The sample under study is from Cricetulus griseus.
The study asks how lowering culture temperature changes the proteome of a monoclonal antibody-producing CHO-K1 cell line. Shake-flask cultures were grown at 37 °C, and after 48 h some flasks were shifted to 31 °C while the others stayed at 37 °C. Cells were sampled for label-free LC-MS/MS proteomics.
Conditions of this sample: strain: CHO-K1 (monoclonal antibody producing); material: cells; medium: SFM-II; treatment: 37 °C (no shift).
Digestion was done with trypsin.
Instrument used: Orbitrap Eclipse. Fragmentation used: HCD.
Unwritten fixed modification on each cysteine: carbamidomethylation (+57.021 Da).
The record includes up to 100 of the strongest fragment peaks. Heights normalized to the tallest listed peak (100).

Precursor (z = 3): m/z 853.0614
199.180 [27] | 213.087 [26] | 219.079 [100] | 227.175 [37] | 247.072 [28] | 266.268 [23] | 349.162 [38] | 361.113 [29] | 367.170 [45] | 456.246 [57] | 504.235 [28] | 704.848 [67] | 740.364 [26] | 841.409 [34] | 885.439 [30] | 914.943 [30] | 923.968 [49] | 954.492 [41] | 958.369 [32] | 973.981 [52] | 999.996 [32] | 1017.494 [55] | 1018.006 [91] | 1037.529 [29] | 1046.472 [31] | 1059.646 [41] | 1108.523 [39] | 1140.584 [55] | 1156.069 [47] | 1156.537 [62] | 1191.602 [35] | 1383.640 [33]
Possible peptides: {"DMGGYSTTTDFIQSVISHLHPHGG": "90%"}
Elemental formula: C111H165N31O37S
Calculated mass: 2556.1703 Da
Protein: Isocitrate dehydrogenase [NAD] subunit, mitochondrial (Idh3b, G3H450)
Protein's organism: Cricetulus griseus
Observed mass: 2556.162 Da
Stretches of unproven order: D1-M2, T7-Q13, S14-V15, S17-L19, P21-G24
Interpreted peaks: 219.079 is a2 | 247.072 is b2 | 349.162 is y4-H2O | 361.113 is b4 | 367.170 is y4 | 504.235 is y5 | 841.409 is y8 | 914.943 is y17-NH3++ | 954.492 is y9 | 973.981 is y18++ | 1017.494 is y19++ | 1140.584 is y11 | 1156.069 is y22++